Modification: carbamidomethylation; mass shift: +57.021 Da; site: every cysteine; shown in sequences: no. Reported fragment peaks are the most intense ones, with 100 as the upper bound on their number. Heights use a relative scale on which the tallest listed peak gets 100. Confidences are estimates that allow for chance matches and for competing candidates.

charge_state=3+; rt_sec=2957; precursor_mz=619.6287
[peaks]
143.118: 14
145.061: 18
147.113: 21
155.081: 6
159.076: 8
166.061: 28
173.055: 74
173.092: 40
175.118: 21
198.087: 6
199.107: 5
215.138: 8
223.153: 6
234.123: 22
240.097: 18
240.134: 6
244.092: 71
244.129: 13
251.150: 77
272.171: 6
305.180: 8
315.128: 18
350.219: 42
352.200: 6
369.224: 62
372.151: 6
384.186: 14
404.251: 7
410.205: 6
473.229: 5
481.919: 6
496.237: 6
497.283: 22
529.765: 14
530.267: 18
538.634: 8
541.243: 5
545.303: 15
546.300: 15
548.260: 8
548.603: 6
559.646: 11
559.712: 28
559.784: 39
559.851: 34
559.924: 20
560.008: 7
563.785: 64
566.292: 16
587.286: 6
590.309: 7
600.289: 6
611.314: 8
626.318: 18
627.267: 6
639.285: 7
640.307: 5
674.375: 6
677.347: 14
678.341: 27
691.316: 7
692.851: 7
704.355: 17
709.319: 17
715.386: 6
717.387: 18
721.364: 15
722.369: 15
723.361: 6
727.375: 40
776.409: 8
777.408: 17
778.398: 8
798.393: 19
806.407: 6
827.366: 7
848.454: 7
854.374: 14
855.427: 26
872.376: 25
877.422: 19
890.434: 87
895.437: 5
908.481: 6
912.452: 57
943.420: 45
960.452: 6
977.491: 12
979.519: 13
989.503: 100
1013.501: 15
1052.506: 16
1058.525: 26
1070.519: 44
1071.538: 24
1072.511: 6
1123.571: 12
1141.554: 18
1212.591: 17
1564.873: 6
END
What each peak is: y1+ at 175.118, y2+ at 272.171, y3+ at 369.224, y4+ at 497.283, y5+ at 626.318, y6+ at 727.375, y8+ at 855.427, y9+ at 912.452, y10+ at 1013.501, y11+ at 1070.519, y12+ at 1141.554, y13+ at 1212.591, y15++ at 692.851, b1+ at 173.055, b2+ at 244.092, b3+ at 315.128, b4+ at 372.151, y3-NH3+ at 352.200, y11-H2O+ at 1052.506, y18-H2O++ at 798.393, b7-H2O+ at 627.267, a1+ at 145.061, internal TAA at 244.129
Suggested sequence: [Carbamyl]-EAAGTTAAAGTGGATEQPPR (99%)
Modified residues: carbamylation on the N-terminus | Molecular formula: C74H121N25O31 | Precursor error: -0.9 ppm | Share of listed intensity explained: 31% | Bond coverage: 17 of 19 | Protein match: U4/U6.U5 tri-snRNP-associated protein 1 (SART1, O43290) | Protein's organism: Homo sapiens | Precursor neutral mass: 1855.864 Da

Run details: Sample origin: Homo sapiens. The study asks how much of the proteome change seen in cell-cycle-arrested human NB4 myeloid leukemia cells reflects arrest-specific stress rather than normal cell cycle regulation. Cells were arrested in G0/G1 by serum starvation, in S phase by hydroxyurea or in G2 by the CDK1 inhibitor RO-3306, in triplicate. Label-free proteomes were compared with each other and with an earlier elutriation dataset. Sample conditions: strain: NB4; material: cells; medium: RPMI-1640; method: label-free nanoLC-MS/MS, Q Exactive, Top10 HCD. Digestion was done with trypsin. The fragments were produced by HCD.